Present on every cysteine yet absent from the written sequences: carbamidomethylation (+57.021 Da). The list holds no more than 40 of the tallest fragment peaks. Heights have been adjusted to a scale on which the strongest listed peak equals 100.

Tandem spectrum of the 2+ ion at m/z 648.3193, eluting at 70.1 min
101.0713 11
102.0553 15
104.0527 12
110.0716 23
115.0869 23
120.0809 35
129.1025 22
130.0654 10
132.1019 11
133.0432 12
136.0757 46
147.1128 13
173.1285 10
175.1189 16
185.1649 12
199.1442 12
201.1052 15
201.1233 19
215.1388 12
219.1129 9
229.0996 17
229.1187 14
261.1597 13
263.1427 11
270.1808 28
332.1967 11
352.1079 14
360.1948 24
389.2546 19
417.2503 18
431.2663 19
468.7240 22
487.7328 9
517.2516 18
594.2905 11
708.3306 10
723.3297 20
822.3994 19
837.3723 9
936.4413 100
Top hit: VEDLHEVNPML (99%)
Modifications: none
Chemical formula: C56H90N14O19S
Theoretical neutral mass: 1294.6227 Da
Mass error: +1.0 ppm
Share of listed intensity explained: 47%
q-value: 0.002
What each peak is: 936.4413 b8+, 360.1948 y3+, 110.0716 imm. H, 468.7240 b8++, 723.3297 b6+, 201.1233 a2+, 822.3994 b7+, 517.2516 b9++, 229.0996 int(PM), 102.0553 imm. E, 201.1052 int(PM-CO), 229.1187 b2+, 104.0527 imm. M, 263.1427 y2+, 132.1019 y1+, 594.2905 b5+

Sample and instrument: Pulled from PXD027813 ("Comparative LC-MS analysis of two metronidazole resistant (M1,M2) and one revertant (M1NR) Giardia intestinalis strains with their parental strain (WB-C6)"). Sample origin: Giardia lamblia ATCC 50803. Digested with trypsin. Fragmentation: HCD; instrument: Q Exactive Plus.